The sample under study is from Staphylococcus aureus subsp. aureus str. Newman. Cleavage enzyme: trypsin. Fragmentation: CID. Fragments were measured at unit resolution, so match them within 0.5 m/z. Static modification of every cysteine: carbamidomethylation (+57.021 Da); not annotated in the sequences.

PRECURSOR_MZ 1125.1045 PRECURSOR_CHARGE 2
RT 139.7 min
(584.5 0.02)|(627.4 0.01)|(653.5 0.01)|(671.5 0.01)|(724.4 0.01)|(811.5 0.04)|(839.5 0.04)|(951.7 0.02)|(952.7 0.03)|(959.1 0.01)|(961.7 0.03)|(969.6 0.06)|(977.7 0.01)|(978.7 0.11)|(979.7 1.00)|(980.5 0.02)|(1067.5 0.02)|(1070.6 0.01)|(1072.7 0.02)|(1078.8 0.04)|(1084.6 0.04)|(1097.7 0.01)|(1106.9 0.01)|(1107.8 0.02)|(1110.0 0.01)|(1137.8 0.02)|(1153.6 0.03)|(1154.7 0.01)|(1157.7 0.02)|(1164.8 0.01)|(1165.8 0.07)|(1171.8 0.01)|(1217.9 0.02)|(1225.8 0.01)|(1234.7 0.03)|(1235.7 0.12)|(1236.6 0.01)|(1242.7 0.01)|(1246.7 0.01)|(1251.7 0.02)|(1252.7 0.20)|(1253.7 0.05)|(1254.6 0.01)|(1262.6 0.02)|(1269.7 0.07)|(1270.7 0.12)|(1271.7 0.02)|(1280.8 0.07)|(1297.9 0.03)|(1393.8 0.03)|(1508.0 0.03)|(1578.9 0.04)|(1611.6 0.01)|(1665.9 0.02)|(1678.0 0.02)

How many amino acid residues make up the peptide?
21 residues long.

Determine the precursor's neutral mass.
In daltons, 2248.194, from (m/z − 1.00728) × 2.

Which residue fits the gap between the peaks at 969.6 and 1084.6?
For a gap of 115.0, the match is aspartate (D), with residue mass 115.0.

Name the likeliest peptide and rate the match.
SIEEIVANLDSVPANIQTAVR[Label:13C(6)15N(4)]
Confidence: almost certain

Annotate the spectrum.
584.5 -> y5, 811.5 -> y7, 839.5 -> b8-NH3, 952.7 -> b9-NH3, 961.7 -> y9-H2O, 969.6 -> b9, 979.7 -> y9, 980.5 -> y9 isotope, 1072.7 -> y20-H2O 2+, 1078.8 -> y10, 1084.6 -> b10, 1153.6 -> b11-H2O, 1165.8 -> y11, 1252.7 -> b12-H2O, 1262.6 -> y12-H2O, 1270.7 -> b12, 1271.7 -> b12 isotope, 1280.8 -> y12, 1393.8 -> y13, 1508.0 -> y14, 1578.9 -> y15, 1665.9 -> b16, 1678.0 -> y16

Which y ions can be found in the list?
y5, y7, y9, y10, y11, y12, y13, y14, y15 and y16.